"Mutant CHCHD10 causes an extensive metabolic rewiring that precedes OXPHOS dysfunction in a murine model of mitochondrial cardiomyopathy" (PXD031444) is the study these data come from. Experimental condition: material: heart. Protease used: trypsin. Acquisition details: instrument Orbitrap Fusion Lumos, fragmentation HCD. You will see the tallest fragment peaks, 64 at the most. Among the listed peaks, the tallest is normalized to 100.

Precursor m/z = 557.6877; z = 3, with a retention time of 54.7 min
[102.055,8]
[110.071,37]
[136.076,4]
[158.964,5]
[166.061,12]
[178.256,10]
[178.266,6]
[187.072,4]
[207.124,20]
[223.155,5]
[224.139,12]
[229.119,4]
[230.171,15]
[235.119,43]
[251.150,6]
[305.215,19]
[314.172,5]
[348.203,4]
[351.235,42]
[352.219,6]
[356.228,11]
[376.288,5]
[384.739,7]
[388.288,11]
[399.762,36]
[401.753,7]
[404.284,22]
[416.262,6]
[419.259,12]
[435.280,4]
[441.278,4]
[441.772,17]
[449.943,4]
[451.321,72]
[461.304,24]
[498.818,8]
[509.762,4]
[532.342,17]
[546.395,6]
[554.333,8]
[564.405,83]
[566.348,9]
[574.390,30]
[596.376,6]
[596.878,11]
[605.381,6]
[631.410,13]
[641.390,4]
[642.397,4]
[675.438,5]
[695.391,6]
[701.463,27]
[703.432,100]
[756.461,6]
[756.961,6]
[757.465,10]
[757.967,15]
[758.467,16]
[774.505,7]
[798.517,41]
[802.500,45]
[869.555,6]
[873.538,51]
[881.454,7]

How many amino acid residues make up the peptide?
It has 10 residues.

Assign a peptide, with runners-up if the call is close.
[+304.2071]-VGIEVAPHLK[+304.2071]
Estimated confidence: confident

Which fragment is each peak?
102.055 (imm E), 110.071 (imm H), 207.124 (PH-CO internal), 223.155 (HL-CO internal), 229.119 (EV internal), 235.119 (PH internal), 251.150 (HL internal), 305.215 (tag ion), 348.203 (PHL internal), 351.235 (y3²⁺), 376.288 (a1), 399.762 (y4²⁺), 404.284 (b1), 435.280 (y5²⁺), 451.321 (y1), 461.304 (b2), 546.395 (a3), 554.333 (b8²⁺), 564.405 (y2), 574.390 (b3), 596.878 (y8-H2O²⁺), 675.438 (a4), 701.463 (y3), 703.432 (b4), 774.505 (a5), 798.517 (y4), 802.500 (b5), 869.555 (y5), 873.538 (b6)

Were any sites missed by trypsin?
The peptide contains none.

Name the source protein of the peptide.
VPS35 endosomal protein-sorting factor-like (Vps35l, Q8BWQ6), residues 342 to 351.

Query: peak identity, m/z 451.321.
m/z 451.321 is identified as y1, representing the last residue (K), charge 1+.

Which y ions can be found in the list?
y1, y2, y3, y4 and y5.